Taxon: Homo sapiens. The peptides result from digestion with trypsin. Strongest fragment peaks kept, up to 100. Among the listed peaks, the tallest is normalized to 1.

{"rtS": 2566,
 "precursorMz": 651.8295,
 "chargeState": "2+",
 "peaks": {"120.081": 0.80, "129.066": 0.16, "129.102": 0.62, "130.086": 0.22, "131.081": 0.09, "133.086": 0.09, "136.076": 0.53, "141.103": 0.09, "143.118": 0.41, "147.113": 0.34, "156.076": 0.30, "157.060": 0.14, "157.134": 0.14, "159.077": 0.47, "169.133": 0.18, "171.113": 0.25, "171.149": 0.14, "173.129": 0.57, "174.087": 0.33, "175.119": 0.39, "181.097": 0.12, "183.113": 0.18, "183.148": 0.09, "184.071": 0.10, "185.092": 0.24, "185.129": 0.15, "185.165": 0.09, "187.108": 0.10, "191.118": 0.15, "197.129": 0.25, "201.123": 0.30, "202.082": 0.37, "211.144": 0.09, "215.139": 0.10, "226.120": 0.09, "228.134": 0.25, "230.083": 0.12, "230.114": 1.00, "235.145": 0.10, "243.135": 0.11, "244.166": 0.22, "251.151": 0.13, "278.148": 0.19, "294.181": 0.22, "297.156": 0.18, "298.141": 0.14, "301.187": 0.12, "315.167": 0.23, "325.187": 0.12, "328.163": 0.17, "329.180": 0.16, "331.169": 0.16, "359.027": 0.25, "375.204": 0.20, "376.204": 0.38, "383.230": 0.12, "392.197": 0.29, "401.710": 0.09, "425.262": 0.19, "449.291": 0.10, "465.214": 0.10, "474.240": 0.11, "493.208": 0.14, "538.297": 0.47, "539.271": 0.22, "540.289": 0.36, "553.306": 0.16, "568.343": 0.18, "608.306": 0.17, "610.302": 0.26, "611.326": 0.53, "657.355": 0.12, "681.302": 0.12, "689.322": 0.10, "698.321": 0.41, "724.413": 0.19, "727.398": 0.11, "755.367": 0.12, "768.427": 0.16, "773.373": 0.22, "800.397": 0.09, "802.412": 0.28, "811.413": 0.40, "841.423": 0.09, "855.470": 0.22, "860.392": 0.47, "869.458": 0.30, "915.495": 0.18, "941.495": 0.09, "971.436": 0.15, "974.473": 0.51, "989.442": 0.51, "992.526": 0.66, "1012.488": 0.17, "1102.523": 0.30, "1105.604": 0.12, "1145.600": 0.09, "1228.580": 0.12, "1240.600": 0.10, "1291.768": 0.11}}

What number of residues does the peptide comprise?
It has 12 residues.

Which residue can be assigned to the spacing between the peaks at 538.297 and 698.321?
The residue mass of cysteine (C) with carbamidomethylation is 160.031, which matches the gap of 160.024.

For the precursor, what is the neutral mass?
In daltons, 1301.644, from (m/z − 1.00728) × 2.

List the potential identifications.
#1 TGAVYLC(+57.02)PLTAH [near certain, 99%]

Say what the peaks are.
a2+ = 131.081 | Imm-Y = 136.076 | y1+ = 156.076 | b2+ = 159.077 | b3+ = 230.114 | a4+ = 301.187 | y3+ = 328.163 | b4+ = 329.180 | b5-H2O+ = 474.240 | y5+ = 538.297 | y6+ = 698.321 | y7+ = 811.413 | y8+ = 974.473

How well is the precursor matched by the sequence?
+0.5 ppm, based on a calculated m/z of 651.8292.